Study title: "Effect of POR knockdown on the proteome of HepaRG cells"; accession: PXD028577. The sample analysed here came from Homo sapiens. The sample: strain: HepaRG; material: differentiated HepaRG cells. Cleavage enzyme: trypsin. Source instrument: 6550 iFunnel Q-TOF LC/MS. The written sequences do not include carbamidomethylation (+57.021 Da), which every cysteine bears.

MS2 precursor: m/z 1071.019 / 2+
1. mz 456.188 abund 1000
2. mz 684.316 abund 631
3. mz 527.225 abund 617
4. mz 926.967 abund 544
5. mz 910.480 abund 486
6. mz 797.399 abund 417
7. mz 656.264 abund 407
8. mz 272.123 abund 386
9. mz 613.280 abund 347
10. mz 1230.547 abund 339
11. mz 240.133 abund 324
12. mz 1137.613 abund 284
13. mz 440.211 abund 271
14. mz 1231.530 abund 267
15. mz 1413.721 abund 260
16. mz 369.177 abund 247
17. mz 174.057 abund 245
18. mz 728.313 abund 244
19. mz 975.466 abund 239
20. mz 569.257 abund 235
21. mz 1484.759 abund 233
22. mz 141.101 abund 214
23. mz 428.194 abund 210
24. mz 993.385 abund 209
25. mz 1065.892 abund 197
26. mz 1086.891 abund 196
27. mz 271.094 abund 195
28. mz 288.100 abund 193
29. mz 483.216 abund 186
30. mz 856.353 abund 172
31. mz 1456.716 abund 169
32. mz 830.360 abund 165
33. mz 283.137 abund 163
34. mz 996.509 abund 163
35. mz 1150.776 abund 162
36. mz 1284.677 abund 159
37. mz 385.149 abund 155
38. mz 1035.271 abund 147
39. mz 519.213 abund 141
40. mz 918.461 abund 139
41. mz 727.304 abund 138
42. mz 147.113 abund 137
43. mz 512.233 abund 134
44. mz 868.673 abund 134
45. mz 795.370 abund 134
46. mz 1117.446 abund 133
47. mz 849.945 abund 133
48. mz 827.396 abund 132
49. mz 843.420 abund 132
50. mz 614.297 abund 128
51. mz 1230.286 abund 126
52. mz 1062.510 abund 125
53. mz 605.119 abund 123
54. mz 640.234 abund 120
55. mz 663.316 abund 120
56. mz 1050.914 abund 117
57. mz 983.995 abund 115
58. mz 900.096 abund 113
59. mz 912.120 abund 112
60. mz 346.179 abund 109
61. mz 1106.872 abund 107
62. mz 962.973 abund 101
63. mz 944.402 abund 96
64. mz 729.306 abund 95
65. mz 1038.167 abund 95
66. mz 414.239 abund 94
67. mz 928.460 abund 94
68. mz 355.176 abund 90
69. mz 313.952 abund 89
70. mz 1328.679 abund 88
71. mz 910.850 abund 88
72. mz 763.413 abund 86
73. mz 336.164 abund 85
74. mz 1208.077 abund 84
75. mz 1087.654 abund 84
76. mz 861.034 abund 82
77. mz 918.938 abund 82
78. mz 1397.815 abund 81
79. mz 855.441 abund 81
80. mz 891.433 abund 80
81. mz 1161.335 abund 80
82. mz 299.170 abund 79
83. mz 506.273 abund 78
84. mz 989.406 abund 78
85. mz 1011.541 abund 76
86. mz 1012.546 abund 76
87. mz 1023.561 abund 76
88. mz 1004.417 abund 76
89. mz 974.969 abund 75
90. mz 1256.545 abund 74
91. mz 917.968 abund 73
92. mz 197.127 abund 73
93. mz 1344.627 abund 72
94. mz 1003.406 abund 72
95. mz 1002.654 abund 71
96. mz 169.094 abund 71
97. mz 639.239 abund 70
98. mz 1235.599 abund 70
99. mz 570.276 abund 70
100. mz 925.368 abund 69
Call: [Carbamyl]-MNPAAEAEFNILLATDSYK [80%]; else anything else [20%]
Precursor neutral mass: 2140.023 Da
Peak identities: 147.113 = y1; 240.133 = PAA internal; 272.123 = AAE internal; 283.137 = NPA internal; 369.177 = PAAE internal; 440.211 = PAAEA internal; 512.233 = y4; 569.257 = PAAEAE internal; 613.280 = y5; 640.234 = b6-NH3; 684.316 = y6; 797.399 = y7; 910.480 = y8; 917.968 = y17-H2O++; 918.461 = y17-NH3++; 926.967 = y17++; 974.969 = y18-H2O++; 975.466 = y18-NH3++; 983.995 = y18++; 1004.417 = b9; 1023.561 = y9; 1062.510 = precursor-NH3++; 1137.613 = y10; 1231.530 = b11; 1284.677 = y11; 1344.627 = b12; 1413.721 = y12; 1484.759 = y13